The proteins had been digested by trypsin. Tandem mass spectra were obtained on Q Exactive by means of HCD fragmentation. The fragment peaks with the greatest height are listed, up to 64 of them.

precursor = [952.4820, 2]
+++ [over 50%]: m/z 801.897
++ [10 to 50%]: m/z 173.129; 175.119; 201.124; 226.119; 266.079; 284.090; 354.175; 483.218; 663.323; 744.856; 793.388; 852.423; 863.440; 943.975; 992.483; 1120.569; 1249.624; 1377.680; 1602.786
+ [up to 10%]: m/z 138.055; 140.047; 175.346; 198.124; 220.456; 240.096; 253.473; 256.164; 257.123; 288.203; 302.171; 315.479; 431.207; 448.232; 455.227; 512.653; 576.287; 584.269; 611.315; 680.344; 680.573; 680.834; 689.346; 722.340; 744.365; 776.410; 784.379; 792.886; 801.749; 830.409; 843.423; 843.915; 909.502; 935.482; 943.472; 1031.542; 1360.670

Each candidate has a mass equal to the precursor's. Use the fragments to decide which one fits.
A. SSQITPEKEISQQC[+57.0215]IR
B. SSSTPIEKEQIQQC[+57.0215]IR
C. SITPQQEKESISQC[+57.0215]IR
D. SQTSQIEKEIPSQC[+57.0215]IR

Option C. Matched fragment ions of the b and y series: 4 for A, 4 for B, 18 for C and 5 for D.

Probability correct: 99%
Annotated peaks:
175.119  y1 +R
288.203  y2 +I
448.232  y3 +C[+57.0215]
576.287  y4 +Q
663.323  y5 +S
776.410  y6 +I
863.440  y7 +S
992.483  y8 +E
1120.569  y9 +K
1249.624  y10 +E
1377.680  y11 +Q
689.346  y11 2+
1602.786  y13 +PQ
801.897  y13 2+
852.423  y14 2+ +T
201.124  b2 +SI
302.171  b3 +T
784.379  b7
431.207  y3-NH3
680.344  y11-H2O 2+
680.834  y11-NH3 2+
744.365  y12-H2O 2+
744.856  y12-NH3 2+
792.886  y13-H2O 2+
793.388  y13-NH3 2+
843.423  y14-H2O 2+
843.915  y14-NH3 2+
173.129  a2
943.472  precursor-H2O 2+
943.975  precursor-NH3 2+
198.124  int(PQ-CO)
226.119  int(PQ)
257.123  int(QQ)
354.175  int(PQQ)
455.227  int(TPQQ)
483.218  int(PQQE)
611.315  int(PQQEK)